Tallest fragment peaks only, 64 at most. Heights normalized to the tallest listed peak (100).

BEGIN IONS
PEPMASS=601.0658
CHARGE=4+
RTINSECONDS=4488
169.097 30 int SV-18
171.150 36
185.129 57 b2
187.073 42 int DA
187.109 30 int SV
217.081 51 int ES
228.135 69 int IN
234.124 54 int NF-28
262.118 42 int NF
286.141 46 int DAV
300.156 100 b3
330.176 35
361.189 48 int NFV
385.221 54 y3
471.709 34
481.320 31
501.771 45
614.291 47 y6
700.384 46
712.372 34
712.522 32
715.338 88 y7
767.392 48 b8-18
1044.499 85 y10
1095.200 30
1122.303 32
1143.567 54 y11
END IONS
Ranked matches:
- AIDAVESVINFVVSEITGGDHTK	strong, 90%
Precursor error: +7.0 ppm; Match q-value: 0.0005

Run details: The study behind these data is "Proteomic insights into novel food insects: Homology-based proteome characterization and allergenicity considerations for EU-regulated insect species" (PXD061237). Conditions of this sample: material: dried whole insect powder. The peptides result from digestion with trypsin. The peptides were measured on Q Exactive HF.